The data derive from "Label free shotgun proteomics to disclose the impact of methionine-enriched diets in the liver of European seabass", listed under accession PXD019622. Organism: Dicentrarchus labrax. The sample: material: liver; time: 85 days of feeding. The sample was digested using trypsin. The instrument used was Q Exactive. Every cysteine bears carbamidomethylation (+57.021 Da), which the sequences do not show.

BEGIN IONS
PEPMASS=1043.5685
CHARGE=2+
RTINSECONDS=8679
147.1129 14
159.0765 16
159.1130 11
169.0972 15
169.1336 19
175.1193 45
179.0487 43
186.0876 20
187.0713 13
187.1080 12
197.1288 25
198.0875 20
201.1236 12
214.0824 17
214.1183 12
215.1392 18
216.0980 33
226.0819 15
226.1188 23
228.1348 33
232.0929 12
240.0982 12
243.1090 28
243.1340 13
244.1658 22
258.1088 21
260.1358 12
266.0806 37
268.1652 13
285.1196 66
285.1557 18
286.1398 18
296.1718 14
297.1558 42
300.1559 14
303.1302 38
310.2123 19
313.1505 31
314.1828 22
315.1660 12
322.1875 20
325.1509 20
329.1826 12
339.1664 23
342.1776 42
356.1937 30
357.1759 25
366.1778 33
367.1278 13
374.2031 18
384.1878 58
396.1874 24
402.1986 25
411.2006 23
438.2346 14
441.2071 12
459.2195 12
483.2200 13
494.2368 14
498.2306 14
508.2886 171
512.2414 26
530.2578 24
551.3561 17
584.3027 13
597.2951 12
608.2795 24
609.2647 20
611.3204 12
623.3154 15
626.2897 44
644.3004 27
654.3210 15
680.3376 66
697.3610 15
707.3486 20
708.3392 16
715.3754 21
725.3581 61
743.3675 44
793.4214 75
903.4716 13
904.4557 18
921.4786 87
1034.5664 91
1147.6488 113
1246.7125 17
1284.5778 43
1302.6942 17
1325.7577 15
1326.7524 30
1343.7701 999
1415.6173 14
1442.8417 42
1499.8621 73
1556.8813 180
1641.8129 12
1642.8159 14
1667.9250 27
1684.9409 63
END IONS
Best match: ASGSVQGGVPVLLQLGDSVFR [confident, 99%]
Modifications: none; Elemental formula: C92H152N26O29; Precursor mass error: +0.3 ppm; Share of listed intensity explained: 77%; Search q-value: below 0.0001; Order not fixed by the main ion series: A1-S2, S18-V19
What each peak is: 175.1193 -> y1 +R, 322.1875 -> y2 +F, 508.2886 -> y4 +SV, 623.3154 -> y5 +D, 680.3376 -> y6 +G, 793.4214 -> y7 +L, 921.4786 -> y8 +Q, 1034.5664 -> y9 +L, 1147.6488 -> y10 +L, 1246.7125 -> y11 +V, 1343.7701 -> y12 +P, 1442.8417 -> y13 +V, 1499.8621 -> y14 +G, 1556.8813 -> y15 +G, 1684.9409 -> y16 +Q, 159.0765 -> b2 +AS, 216.0980 -> b3 +G, 303.1302 -> b4 +S, 402.1986 -> b5 +V, 530.2578 -> b6 +Q, 644.3004 -> b8 +GG, 743.3675 -> b9 +V, 903.4716 -> y8-H2O, 904.4557 -> y8-NH3, 1325.7577 -> y12-H2O, 1326.7524 -> y12-NH3, 1667.9250 -> y16-NH3, 198.0875 -> b3-H2O, 285.1196 -> b4-H2O, 384.1878 -> b5-H2O, 626.2897 -> b8-H2O, 725.3581 -> b9-H2O, 374.2031 -> a5, 715.3754 -> a9, 159.1130 -> int SV-CO, 169.0972 -> int SV-H2O, 169.1336 -> int VP-CO, 186.0876 -> int QG, 187.1080 -> int SV, 197.1288 -> int VP, 214.0824 -> int SGS-H2O, 214.1183 -> int GGV, 228.1348 -> int VQ, 232.0929 -> int SGS, 243.1090 -> int QGG, 285.1557 -> int VQG, 286.1398 -> int LGD, 297.1558 -> int SVQ-H2O, 310.2123 -> int PVL, 315.1660 -> int SVQ, 342.1776 -> int VQGG, 551.3561 -> int PVLLQ